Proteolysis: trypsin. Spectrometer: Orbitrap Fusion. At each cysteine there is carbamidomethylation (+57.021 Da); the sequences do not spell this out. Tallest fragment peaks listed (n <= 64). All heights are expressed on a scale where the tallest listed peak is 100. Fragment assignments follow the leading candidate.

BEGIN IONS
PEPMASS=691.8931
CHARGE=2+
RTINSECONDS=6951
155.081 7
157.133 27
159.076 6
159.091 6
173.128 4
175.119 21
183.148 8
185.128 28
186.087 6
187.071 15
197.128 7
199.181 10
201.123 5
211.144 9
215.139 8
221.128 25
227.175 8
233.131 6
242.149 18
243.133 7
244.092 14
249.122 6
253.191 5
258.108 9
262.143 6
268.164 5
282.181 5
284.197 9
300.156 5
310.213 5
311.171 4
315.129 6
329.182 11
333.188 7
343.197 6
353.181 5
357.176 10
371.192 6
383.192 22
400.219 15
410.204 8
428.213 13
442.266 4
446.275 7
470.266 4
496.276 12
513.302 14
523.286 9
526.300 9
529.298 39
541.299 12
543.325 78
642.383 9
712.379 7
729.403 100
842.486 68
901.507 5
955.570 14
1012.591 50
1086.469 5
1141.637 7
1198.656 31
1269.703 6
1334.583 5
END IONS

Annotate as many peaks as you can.
a2 (157.133), AS internal (159.076), imm W (159.091), y1 (175.119), PL-CO internal (183.148), b2 (185.128), GE internal (187.071), LI-CO internal (199.181), PL internal (211.144), LI internal (227.175), b3 (242.149), GEG internal (244.092), AGE internal (258.108), PLA internal (282.181), GLI internal (284.197), EGL internal (300.156), AGEG internal (315.129), y3 (333.188), a4 (343.197), b4-H2O (353.181), GEGL internal (357.176), b4 (371.192), a5 (400.219), b5-H2O (410.204), b5 (428.213), y4 (446.275), a6 (513.302), b6-H2O (523.286), y5-NH3 (526.300), b6 (541.299), y5 (543.325), y6-NH3 (712.379), y6 (729.403), y7 (842.486), y8 (955.570), y9 (1012.591), y10 (1141.637), y11 (1198.656), y12 (1269.703)

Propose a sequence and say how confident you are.
LAGEGLIWPLASR (very high, 99%)

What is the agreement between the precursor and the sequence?
A theoretical m/z of 691.8932 puts the error at -0.1 ppm.

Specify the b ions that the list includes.
b2, b3, b4, b5 and b6.